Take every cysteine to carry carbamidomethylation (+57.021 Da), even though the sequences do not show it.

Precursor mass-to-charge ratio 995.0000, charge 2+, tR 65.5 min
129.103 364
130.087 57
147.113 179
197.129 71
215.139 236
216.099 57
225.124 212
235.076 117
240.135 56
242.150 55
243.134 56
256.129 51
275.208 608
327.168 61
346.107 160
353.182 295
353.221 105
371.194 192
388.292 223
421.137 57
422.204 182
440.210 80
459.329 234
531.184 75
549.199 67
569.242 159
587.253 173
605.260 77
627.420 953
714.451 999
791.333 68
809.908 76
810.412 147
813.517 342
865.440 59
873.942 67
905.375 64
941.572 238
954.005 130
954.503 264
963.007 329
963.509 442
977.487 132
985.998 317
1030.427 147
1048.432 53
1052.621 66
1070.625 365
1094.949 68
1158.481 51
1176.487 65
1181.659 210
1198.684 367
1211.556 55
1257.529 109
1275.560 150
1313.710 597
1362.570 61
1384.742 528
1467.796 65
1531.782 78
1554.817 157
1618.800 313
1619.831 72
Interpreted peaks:
714.451 y7
627.420 y6
275.208 y2
1313.710 y12
1384.742 y13
963.509 precursor-CH4SO^2+ isotope
1198.684 y11
1070.625 y10
129.103 y1-H2O
813.517 y8
963.007 precursor-CH4SO^2+
985.998 precursor-H2O^2+
1618.800 y15
353.182 b3-H2O
941.572 y9
215.139 a2
459.329 y4
388.292 y3
225.124 b2-H2O
1181.659 y11-NH3
371.194 b3
147.113 y1
587.253 b5-H2O
1554.817 y15-CH4SO
1275.560 b11
810.412 y15^2+ isotope
1030.427 b9-H2O
235.076 internal SM[Oxidation]
1257.529 b11-H2O
353.221 internal PAAI
440.210 b4-H2O
1531.782 y14
605.260 b5
809.908 y15^2+
791.333 b7
873.942 y16^2+
1052.621 y10-H2O
1176.487 b10
1362.570 b12
327.168 internal SPAA
130.087 y1-NH3
216.099 internal QS
421.137 internal SM[Oxidation]AD
240.135 internal PAA
243.134 b2
1211.556 b11-CH4SO
242.150 internal LQ
1048.432 b9
256.129 internal SPA
1158.481 b10-H2O
Assignment: ELQSM[Oxidation]ADQEQVSPAAIKK (0.99)
PTMs: oxidation on M5 | Chemical formula: C83H141N23O31S | Monoisotopic mass: 1987.9885 Da | Precursor error: -1.5 ppm | Backbone bonds with an ion: 15 of 17 | Protein match: Pyrroline-5-carboxylate reductase 1, mitochondrial (PYCR1, P32322) | Residues: 267-284 | Species: Homo sapiens | Stretches of unproven order: E1-L2, P13-A14

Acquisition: The sample was prepared from Homo sapiens. Sample conditions: strain: HEK293T; material: cells; method: Q Exactive, data-dependent MS/MS. Enzymatic digestion was performed using trypsin. How were the ions fragmented? By HCD.